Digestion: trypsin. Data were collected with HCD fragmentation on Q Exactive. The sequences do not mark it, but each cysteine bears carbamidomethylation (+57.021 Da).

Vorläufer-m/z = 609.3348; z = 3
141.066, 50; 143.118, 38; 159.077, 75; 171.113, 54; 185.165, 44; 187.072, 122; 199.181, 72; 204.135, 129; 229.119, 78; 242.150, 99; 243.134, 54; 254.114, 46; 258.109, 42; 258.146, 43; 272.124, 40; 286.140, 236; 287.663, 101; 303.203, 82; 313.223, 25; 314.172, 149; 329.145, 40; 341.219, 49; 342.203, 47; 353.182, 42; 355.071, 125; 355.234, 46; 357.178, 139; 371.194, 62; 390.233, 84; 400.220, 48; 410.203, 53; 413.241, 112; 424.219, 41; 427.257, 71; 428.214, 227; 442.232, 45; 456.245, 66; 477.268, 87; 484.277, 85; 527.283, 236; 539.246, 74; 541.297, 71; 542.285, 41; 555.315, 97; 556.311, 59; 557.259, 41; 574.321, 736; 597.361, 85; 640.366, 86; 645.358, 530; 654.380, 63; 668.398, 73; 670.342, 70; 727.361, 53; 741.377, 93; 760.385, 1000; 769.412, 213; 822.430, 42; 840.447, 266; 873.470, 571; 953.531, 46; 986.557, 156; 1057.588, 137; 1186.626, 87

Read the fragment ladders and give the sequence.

Precursor (3+) at m/z 609.3348: neutral mass 1824.983 Da.

y series, C-terminal end first, starting from the mass of water plus a proton (19.018):
y2 204.135: +185.117 = a gap that may be G + K (this step gives no order)
y3 303.203: +99.068 = V
y4 390.233: +87.030 = S
y5 477.268: +87.035 = S
y6 574.321: +97.053 = P
y7 645.358: +71.037 = A
y8 760.385: +115.027 = D
y9 873.470: +113.085 = L/I
y10 986.557: +113.087 = L/I
y11 1057.588: +71.031 = A
y12 1186.626: +129.038 = E
What remains between the final y ion and the whole peptide (MH+)? 639.36 = residues not identified by this step

b series from the N-terminal end, starting value H+ (1.007):
b? 187.072: +186.065 = a gap that may be W, or A + D, or E + G (this step gives no order)
b? 286.140: +99.068 = V
b? 357.178: +71.038 = A
b? 428.214: +71.036 = A
b? 527.283: +99.069 = V
b? 640.366: +113.083 = L/I
b? 769.412: +129.046 = E
b? 840.447: +71.035 = A
b? 953.531: +113.084 = L/I

The steps fix (186.065 Da)VAAVLEALLDAPSSV(185.117 Da), where a mass stands for residues that they leave open. I and L are not distinguished.

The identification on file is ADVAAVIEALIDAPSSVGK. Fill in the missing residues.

186.065: AD, 186.064 by calculation
185.117: GK, 185.116 by calculation
Its calculated mass is 1824.983 Da, and the precursor gives 1824.983.

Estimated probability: 99%
Peak identities: y8+ 760.39, y6+ 574.32, y9+ 873.47, y7+ 645.36, b9+ 840.45, b3+ 286.14, b6+ 527.28, b5+ 428.21, b8+ 769.41, y10+ 986.56, internal IEA 314.17, b4+ 357.18, y11+ 1057.59, y2+ 204.14, b2+ 187.07, internal AVIE 413.24, y6++ 287.66, internal VAA 242.15, y12+ 1186.63, y5+ 477.27, b7+ 640.37, y4+ 390.23, y3+ 303.20, internal ID 229.12, a2+ 159.08, internal IEAL 427.26, internal PSSV 371.19, y6-H2O+ 556.31, internal IE 243.13, internal VA 171.11, b5-H2O+ 410.20, internal VAAV 341.22, a5+ 400.22, internal VIE 342.20, b10+ 953.53, internal PSS-H2O 254.11, internal AAVI 355.23, a3+ 258.15, b9-H2O+ 822.43, internal PSS 272.12, internal VA-CO 143.12